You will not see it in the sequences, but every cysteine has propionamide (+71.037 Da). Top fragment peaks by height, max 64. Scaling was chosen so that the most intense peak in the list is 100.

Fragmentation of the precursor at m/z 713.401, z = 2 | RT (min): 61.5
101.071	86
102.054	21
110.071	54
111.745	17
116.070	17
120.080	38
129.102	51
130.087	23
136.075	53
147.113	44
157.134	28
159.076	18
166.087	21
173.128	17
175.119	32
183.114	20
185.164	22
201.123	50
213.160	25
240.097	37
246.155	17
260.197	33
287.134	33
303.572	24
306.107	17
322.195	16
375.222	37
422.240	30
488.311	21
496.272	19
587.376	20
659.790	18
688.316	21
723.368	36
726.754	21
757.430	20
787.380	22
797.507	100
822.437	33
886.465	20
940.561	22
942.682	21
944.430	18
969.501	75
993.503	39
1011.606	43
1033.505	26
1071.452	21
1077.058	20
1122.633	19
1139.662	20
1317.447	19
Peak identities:
101.071	imm Q
129.102	y(1)-H2O
130.087	y(1)-NH3
147.113	y(1)
159.076	b(2)
260.197	y(2)
287.134	b(3)
375.222	y(3)
488.311	y(4)
587.376	y(5)
797.507	y(7)
940.561	y(8)
1011.606	y(9)
1122.633	y(10)-NH3
1139.662	y(10)
Plausible peptides:
* TGQQAE(+14.02)PLVIDLK	fairly confident
Modified residues: methylation on E6; Share of listed intensity explained: 36%; Bond coverage: 10 of 12; Species: Bos taurus; Order not shown by the fragments: T1-G2, P7-L8

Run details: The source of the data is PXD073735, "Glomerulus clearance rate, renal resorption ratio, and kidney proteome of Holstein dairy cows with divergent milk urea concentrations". Sample organism: Bos taurus. Sample details: strain: German Holstein; material: kidney cortex and medulla; medium: total mixed ration, 15% crude protein. The peptides result from digestion with trypsin. The experiment used Q Exactive HF as its mass spectrometer.